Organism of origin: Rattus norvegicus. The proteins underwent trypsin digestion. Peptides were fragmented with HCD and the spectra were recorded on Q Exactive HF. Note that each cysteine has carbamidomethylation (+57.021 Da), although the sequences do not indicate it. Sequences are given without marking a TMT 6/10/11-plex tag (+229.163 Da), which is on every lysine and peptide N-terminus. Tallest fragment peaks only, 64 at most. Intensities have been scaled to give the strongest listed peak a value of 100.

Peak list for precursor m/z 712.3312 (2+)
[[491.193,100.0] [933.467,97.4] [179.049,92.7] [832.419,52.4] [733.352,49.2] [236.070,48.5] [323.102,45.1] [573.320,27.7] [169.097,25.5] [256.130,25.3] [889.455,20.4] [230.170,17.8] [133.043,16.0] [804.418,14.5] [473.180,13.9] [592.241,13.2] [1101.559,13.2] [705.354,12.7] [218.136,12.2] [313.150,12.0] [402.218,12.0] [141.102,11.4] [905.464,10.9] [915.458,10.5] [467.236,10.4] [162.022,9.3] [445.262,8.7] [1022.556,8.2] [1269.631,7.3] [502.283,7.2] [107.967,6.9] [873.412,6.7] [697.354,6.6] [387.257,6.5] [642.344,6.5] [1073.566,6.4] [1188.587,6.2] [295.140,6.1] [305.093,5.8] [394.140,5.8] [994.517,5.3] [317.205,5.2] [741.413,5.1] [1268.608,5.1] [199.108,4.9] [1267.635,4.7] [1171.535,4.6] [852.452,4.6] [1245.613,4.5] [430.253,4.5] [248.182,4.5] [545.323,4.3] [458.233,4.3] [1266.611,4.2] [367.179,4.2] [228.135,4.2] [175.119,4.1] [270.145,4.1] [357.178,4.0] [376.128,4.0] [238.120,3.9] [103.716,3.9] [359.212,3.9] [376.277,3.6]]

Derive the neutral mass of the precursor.
1422.648 Da, i.e. (m/z − 1.00728) × 2.

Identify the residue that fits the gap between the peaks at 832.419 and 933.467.
The two peaks differ by 101.048; this matches threonine (T), residue mass 101.048.

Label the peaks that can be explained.
133.043 Imm-C(cam), 141.102 internal PA-CO, 169.097 internal PA, 179.049 y1, 199.108 internal TP, 230.170 whole tag, 236.070 y2, 238.120 internal PAS-H2O, 256.130 internal PAS, 270.145 internal TPA, 305.093 y3-H2O, 313.150 internal PASG, 317.205 b1, 323.102 y3, 357.178 internal TPAS, 376.128 y4-H2O, 394.140 y4, 445.262 b2, 473.180 y5-H2O, 491.193 y5, 502.283 b3, 545.323 a4, 573.320 b4, 592.241 y6, 705.354 a5, 733.352 b5, 832.419 b6, 915.458 b7-H2O, 933.467 b7, 1073.566 a9, 1101.559 b9, 1188.587 b10, 1245.613 b11

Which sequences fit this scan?
SQGACVTPASGC (0.99)

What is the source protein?
GTP-binding protein 1 (Gtpbp1, D2XV59), residues 658 to 669.

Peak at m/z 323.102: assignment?
What appears at m/z 323.102 is y3, namely the last 3 residues (SGC), charge 1+.

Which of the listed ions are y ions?
y1, y2, y3, y4, y5 and y6.

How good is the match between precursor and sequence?
Calculation gives m/z 712.3290, hence an error of +3.1 ppm.